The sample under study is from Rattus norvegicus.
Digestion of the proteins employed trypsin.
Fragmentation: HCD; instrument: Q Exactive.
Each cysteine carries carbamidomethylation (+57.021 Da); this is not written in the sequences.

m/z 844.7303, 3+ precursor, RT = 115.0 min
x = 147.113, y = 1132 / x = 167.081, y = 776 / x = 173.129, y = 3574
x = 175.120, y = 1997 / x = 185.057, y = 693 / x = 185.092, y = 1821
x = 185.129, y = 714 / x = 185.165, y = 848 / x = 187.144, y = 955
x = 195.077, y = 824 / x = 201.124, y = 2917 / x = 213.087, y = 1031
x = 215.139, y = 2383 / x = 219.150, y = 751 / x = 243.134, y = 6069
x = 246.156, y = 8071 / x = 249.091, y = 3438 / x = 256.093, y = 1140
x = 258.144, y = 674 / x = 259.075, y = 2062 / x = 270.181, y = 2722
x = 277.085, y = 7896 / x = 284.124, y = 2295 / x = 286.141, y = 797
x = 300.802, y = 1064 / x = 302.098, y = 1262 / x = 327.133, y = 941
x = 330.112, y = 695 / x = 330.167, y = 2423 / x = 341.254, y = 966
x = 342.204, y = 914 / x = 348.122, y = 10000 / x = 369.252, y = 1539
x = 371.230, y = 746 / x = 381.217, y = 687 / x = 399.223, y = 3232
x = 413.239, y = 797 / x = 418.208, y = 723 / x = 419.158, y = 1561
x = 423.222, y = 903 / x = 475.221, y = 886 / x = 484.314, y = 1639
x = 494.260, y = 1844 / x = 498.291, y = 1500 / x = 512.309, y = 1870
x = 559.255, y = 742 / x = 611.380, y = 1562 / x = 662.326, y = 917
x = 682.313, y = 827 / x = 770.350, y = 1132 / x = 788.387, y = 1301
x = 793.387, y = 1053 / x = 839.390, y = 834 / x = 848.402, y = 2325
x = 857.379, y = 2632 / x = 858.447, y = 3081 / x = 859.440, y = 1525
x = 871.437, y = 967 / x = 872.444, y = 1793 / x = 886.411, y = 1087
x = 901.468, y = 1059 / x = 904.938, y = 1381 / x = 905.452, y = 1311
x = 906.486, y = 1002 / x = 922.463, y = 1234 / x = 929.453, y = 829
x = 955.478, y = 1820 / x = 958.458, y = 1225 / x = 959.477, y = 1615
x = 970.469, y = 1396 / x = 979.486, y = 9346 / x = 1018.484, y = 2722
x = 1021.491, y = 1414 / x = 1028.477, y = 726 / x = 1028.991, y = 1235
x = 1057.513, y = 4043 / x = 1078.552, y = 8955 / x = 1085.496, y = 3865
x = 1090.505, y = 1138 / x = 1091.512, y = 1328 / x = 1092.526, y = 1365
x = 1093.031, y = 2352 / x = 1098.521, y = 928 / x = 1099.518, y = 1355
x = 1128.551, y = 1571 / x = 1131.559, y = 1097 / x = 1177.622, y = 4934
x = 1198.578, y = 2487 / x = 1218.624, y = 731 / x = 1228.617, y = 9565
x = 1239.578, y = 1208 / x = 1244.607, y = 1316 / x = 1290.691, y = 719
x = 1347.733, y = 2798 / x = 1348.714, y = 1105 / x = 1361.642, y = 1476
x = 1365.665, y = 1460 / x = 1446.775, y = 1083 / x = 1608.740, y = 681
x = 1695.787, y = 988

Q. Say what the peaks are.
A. 175.120 y1, 246.156 y2, 418.208 y4, 662.326 y6, 858.447 y8, 1018.484 y9, 1131.559 y10, 1228.617 y11, 1365.665 y12, 1608.740 y15, 1695.787 y16, 848.402 y16++, 904.938 y17++, 955.478 y18++, 1028.991 y19++, 1057.513 y20++, 1093.031 y21++, 1128.551 y22++, 277.085 b2, 348.122 b3, 419.158 b4, 839.390 y16-H2O++, 213.087 b2-CH4SO, 259.075 b2-H2O, 284.124 b3-CH4SO, 330.112 b3-H2O, 559.255 b6-CH4SO, 249.091 a2, 258.144 internal-ISG, 286.141 internal-LGD

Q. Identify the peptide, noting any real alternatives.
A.
1. M(ox)EAAGFTISGADHPICPVMLGDAR (confidence 0.99)

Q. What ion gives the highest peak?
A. What appears at m/z 348.122 is b3, namely the first 3 residues (MEA), charge 1+.

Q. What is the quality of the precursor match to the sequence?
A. The computed m/z is 844.7275; the error is therefore +3.3 ppm.

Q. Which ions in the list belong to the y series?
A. y1, y2, y4, y6, y8, y9, y10, y11, y12, y15, y16, y17, y18, y19, y20, y21 and y22.

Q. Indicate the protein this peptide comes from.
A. Glycine C-acetyltransferase (Gcat, A0A0G2K2Q2), residues 331 to 354.